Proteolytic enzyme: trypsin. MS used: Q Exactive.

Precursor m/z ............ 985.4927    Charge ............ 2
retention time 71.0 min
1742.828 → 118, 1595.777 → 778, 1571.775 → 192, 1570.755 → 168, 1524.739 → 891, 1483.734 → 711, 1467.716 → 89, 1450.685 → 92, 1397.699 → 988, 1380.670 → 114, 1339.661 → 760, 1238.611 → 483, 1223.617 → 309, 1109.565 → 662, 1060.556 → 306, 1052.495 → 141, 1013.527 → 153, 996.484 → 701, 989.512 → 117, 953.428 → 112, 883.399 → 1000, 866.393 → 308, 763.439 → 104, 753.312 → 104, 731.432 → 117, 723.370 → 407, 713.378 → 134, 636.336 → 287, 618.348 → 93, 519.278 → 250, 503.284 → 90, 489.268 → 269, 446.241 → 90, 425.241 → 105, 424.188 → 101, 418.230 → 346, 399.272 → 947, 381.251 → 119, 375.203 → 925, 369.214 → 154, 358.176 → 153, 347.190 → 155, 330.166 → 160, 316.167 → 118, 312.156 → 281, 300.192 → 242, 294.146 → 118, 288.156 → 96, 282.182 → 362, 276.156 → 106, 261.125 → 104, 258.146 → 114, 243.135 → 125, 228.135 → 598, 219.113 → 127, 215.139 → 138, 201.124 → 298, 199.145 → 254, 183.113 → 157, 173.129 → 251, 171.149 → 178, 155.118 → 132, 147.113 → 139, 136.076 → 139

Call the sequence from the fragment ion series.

The precursor sits at m/z 985.4927 with charge 2+, so the neutral mass is 1968.971 Da.

Beginning at water plus a proton (19.018), read the y ions from the C-terminus:
y1 147.113: +128.095 = K
y2 276.156: +129.043 = E
y3 347.190: +71.034 = A
y4 418.230: +71.040 = A
y5 489.268: +71.038 = A
y6 636.336: +147.068 = F
y7 723.370: +87.034 = S
y8 883.399: +160.029 = C(+57.02)
y9 996.484: +113.085 = L/I
y10 1109.565: +113.081 = L/I
y11 1238.611: +129.046 = E
y12 1339.661: +101.050 = T
y13 1467.716: +128.055 = Q
y14 1524.739: +57.023 = G
y15 1595.777: +71.038 = A
Last y ion to MH+: 374.20 = an open gap

The b series is read from the N-terminus and starts from a proton (1.007):
b2 228.135: +227.128 = a gap, perhaps A + R, or L/I + N, or Q + V
b3 375.203: +147.068 = F
b4 446.241: +71.038 = A

Sequence with mass gaps: [gap 227.128]FAGQTELLC(cam)SFAAAEK. L = Leu or Ile.

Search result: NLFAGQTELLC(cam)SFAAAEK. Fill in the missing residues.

The gap of 227.128 is NL, calculated 227.127.
The whole peptide comes to 1968.962 Da, against 1968.971 measured.

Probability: 99%
Fragment ions: [(147.113, "y1"), (219.113, "FA internal"), (228.135, "b2"), (258.146, "y2-H2O"), (276.156, "y2"), (330.166, "y3-NH3"), (347.190, "y3"), (358.176, "b3-NH3"), (375.203, "b3"), (418.230, "y4"), (446.241, "b4"), (489.268, "y5"), (636.336, "y6"), (723.370, "y7"), (883.399, "y8"), (996.484, "y9"), (1109.565, "y10"), (1238.611, "y11"), (1339.661, "y12"), (1450.685, "y13-NH3"), (1467.716, "y13"), (1524.739, "y14"), (1595.777, "y15")]
Further peaks fit a co-eluting peptide: EISIEPGETYSFIENLK (2+, m/z 985.00): b2 243.135, y4 503.284, y6 763.439, y8 1013.527, y12 1397.699